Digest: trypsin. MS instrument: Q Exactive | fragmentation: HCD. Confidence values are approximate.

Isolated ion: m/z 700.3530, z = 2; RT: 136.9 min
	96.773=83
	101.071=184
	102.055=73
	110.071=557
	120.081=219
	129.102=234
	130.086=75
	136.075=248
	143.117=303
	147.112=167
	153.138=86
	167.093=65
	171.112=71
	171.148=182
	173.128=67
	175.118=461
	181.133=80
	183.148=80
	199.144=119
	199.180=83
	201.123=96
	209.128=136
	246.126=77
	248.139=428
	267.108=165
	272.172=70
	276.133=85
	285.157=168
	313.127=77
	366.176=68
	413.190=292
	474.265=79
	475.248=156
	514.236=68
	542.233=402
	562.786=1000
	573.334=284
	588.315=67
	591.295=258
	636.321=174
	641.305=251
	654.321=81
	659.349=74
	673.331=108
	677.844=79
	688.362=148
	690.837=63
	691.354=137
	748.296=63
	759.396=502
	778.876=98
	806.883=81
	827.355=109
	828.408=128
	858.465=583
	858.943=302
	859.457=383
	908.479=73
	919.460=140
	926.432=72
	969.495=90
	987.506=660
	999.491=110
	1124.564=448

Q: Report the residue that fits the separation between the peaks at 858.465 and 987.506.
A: It works out to 129.041, which fits glutamate (E) (residue mass 129.043).

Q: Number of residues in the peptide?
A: It contains 12 residues.

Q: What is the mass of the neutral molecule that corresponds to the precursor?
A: (m/z − 1.00728) × 2 = 1398.691 Da.

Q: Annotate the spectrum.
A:
| m/z | ion |
|---|---|
| 101.071 | a1 |
| 102.055 | imm. E |
| 110.071 | imm. H |
| 120.081 | imm. F |
| 143.117 | int VA-CO |
| 171.112 | int VA |
| 175.118 | y1 |
| 248.139 | a2 |
| 267.108 | int HE |
| 276.133 | b2 |
| 366.176 | int HEV |
| 413.190 | b3 |
| 474.265 | y4 |
| 514.236 | a4 |
| 542.233 | b4 |
| 562.786 | y10++ |
| 573.334 | y5 |
| 636.321 | y11++ |
| 641.305 | b5 |
| 688.362 | y6 |
| 759.396 | y7 |
| 858.465 | y8 |
| 926.432 | b8 |
| 969.495 | y9-H2O |
| 987.506 | y9 |
| 1124.564 | y10 |

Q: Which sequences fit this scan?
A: [Carbamidomethyl]-AFHEVADVIADR (confidence 0.90)

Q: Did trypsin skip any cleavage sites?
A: None were missed.

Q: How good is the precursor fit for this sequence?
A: Against the calculated m/z of 700.3519, the error is +1.6 ppm.

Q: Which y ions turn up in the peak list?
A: y1, y4, y5, y6, y7, y8, y9, y10 and y11.